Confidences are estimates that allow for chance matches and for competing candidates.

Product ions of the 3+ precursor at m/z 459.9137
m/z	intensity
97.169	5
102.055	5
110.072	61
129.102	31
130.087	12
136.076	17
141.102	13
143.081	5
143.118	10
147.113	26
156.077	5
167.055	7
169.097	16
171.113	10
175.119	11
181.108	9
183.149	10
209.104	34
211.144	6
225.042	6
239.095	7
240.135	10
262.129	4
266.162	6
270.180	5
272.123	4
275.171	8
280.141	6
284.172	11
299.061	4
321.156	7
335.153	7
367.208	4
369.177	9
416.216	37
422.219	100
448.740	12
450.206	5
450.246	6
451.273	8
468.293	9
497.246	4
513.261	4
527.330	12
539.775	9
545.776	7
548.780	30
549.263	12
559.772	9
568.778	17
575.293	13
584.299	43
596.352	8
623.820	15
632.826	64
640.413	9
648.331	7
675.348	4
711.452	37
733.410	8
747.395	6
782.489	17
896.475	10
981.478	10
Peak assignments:
- imm E, 102.055
- imm H, 110.072
- y1-H2O, 129.102
- y1-NH3, 130.087
- imm Y, 136.076
- int. PA-CO, 141.102
- int. AA, 143.081
- y1, 147.113
- int. PA, 169.097
- a2, 183.149
- b2, 211.144
- int. PAA, 240.135
- y2-H2O, 266.162
- int. AAE, 272.123
- y2, 284.172
- y6^2, 367.208
- int. PAAE, 369.177
- y11^3, 422.219
- y7^2, 448.740
- int. HQAL, 450.246
- y4, 468.293
- y8^2, 513.261
- y9-H2O^2, 539.775
- y9^2, 548.780
- y10-H2O^2, 575.293
- y10^2, 584.299
- y5, 596.352
- y11-H2O^2, 623.820
- y11^2, 632.826
- y6, 733.410
- y7, 896.475
- b9, 981.478
Candidate: IPAAEYHQALHK
Match confidence: 0.99
Alternatives: n/a
Modifications: none
Mass error: -0.6 ppm
Explained intensity: 64%
Backbone bonds with an ion: 11 of 11
From protein: Integrator complex subunit 1 (IntS1, Q9W1C5)
Neutral mass: 1376.719 Da
Order taken from the database: none

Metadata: Organism of origin: Drosophila melanogaster. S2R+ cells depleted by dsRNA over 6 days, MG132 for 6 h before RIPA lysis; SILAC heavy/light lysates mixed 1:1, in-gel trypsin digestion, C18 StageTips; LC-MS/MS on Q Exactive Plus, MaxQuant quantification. Experimental condition: strain: S2R+; material: cells; genotype: control knockdown (lacZ dsRNA). Protein digestion was performed with trypsin. Spectra were acquired by HCD fragmentation; the instrument was Q Exactive Plus.